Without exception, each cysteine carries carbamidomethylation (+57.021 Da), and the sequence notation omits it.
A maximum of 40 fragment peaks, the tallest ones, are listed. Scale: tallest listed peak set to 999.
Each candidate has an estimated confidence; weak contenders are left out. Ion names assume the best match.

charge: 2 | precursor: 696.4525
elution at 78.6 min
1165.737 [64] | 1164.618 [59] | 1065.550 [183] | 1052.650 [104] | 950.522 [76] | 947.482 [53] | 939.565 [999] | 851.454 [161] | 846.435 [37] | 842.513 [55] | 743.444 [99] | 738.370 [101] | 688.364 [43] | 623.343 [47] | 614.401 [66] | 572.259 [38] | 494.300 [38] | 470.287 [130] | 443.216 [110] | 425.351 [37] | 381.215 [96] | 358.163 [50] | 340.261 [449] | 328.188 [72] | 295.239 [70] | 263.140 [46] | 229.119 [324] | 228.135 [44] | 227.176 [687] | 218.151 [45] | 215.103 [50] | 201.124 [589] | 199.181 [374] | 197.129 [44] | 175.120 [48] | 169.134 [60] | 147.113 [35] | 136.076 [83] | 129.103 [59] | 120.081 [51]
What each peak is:
m/z 175.12: y1
m/z 614.40: y5
m/z 743.44: y6
m/z 842.51: y7
m/z 939.57: y8
m/z 470.29: y8²⁺
m/z 1052.65: y9
m/z 1165.74: y10
m/z 227.18: b2
m/z 340.26: b3
m/z 199.18: a2
m/z 169.13: int(PV-CO)
m/z 197.13: int(PV)
m/z 201.12: int(VE-CO)
m/z 228.14: int(NL)
m/z 229.12: int(VE)
Top candidate: LLLLPVELVNLR
Posterior probability: 99%
Other candidates: none found
Elemental formula: C66H118N16O16; Mass error: -0.5 ppm; Matched intensity: 72%; Cleavages seen: 7 of 11

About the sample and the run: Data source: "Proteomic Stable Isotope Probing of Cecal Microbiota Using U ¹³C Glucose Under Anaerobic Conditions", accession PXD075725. Proteins were digested with trypsin. Fragmentation by HCD; spectra measured on Orbitrap Fusion Lumos.